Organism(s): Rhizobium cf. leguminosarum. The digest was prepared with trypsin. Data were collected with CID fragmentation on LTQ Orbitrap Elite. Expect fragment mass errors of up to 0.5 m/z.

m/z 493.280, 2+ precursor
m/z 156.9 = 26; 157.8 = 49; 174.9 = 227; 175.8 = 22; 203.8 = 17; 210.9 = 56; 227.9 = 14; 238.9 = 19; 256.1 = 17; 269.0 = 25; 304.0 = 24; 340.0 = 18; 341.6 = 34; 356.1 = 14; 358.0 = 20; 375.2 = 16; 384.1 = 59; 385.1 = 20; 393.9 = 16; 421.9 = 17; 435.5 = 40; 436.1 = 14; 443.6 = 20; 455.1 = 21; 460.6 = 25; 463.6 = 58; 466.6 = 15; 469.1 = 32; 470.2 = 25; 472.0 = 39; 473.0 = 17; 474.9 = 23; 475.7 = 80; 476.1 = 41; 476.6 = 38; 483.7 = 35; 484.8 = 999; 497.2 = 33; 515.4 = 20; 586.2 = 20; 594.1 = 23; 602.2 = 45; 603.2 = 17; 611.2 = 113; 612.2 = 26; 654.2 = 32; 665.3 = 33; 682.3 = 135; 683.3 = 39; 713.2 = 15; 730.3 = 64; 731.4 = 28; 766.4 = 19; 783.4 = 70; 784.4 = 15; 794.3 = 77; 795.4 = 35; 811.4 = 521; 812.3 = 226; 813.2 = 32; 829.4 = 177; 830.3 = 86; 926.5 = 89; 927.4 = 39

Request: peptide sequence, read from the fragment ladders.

The precursor at m/z 493.280, charge 2+, has a neutral mass of 984.545 Da.

In the y series, reading runs from the C-terminus and begins at water plus a proton (19.018):
y1 174.9: +155.9 = R
y2 304.0: +129.1 = E
y? 602.2: +298.2 = a gap, not read here
y? 730.3: +128.1 = K/Q
y? 829.4: +99.1 = V
The last y ion falls 156.2 short of MH+, which corresponds to R

b series from the N-terminal end, starting value H+ (1.007):
b? 384.1: +383.1 = a gap, not read here
b? 497.2: +113.1 = L/I
b? 611.2: +114.0 = N
b? 682.3: +71.1 = A
b? 811.4: +129.1 = E
The last b ion falls 156.1 short of MH+ minus water, which corresponds to R

The peptide that matches is RVQLNAER, with a calculated mass of 984.546 Da. Note that the steps do not separate L from I or K from Q.

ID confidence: 0.99
Peaks accounted for:
* 174.9 = y1
* 304.0 = y2
* 384.1 = b3
* 385.1 = b3 13C
* 497.2 = b4
* 602.2 = y5
* 603.2 = y5 13C
* 611.2 = b5
* 612.2 = b5 13C
* 665.3 = b6-NH3
* 682.3 = b6
* 683.3 = b6 13C
* 730.3 = y6
* 731.4 = y6 13C
* 783.4 = a7
* 794.3 = b7-NH3
* 795.4 = b7-NH3 13C
* 811.4 = b7
* 829.4 = y7
* 830.3 = y7 13C